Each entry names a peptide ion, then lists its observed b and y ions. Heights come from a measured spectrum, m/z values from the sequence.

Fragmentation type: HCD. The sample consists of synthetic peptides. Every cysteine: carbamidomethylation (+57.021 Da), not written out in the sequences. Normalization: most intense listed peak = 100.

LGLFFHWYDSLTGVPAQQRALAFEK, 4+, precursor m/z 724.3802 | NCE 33
147.113 8 y(1)
171.113 6 b(2)
276.155 6 y(2)
284.197 6 b(3)
420.235 10 y(11)+++
423.224 7 y(3)
431.265 1 b(4)
453.258 1 y(12)+++
494.261 4 y(4)
545.804 2 y(9)++
581.322 5 y(10)++
590.285 2 b(9)++
607.345 1 y(5)
629.849 100 y(11)++
633.801 3 b(10)++
678.382 1 y(6)
679.383 7 y(12)++
690.343 1 b(11)++
707.894 27 y(13)++
715.393 5 b(6)
727.376 1 y(19)+++
740.867 2 b(12)++
758.418 32 y(14)++
769.377 1 b(13)++
773.062 3 y(20)+++
814.960 3 y(15)++
822.085 1 y(21)+++
834.483 1 y(7)
858.476 3 y(16)++
871.108 1 y(22)+++
901.472 4 b(7)
908.803 1 y(23)+++
915.989 2 y(17)++
927.810 3 y(24)+++
962.542 2 y(8)
997.521 3 y(18)++
1064.535 2 b(8)
1090.560 3 y(19)++
1090.600 3 y(9)
1161.637 2 y(10)
1179.562 4 b(9)
1258.690 14 y(11)
1266.594 7 b(10)
1379.678 1 b(11)
1414.780 1 y(13)
1537.747 1 b(13)

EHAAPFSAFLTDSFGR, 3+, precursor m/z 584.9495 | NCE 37
175.119 10 y(1)
205.095 1 b(4)++
232.140 7 y(2)
253.622 2 b(5)++
267.109 18 b(2)
327.156 1 b(6)++
338.146 29 b(3)
341.661 1 y(6)++
370.672 3 b(7)++
379.209 9 y(3)
406.190 3 b(8)++
409.183 43 b(4)
466.241 74 y(4)
506.236 6 b(5)
536.267 1 b(10)++
581.268 41 y(5)
653.304 8 b(6)
682.315 100 y(6)
740.336 15 b(7)
795.400 42 y(7)
811.373 37 b(8)
942.468 14 y(8)
958.442 13 b(9)
1013.505 3 y(9)
1071.526 1 b(10)
1100.537 2 y(10)

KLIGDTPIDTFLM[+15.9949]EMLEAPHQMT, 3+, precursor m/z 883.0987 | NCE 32
120.066 12 y(1)
379.165 12 y(3)
516.224 45 y(4)
527.319 9 b(5)
527.793 19 b(10)++
613.276 100 y(5)
628.366 22 b(6)
657.869 9 b(12)++
684.313 47 y(6)
813.356 22 y(7)
838.503 17 b(8)
861.428 9 b(15)++
926.440 14 y(8)
953.530 15 b(9)
1054.578 16 b(10)
1201.646 24 b(11)
1314.730 19 b(12)

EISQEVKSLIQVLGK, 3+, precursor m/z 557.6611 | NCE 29
147.113 20 y(1)
204.134 19 y(2)
317.218 18 y(3)
329.218 10 y(6)++
416.287 16 y(4)
493.324 10 y(9)++
544.345 33 y(5)
607.379 21 y(11)++
657.429 31 y(6)
671.409 9 y(12)++
714.925 100 y(13)++
771.467 9 y(14)++
857.545 14 y(8)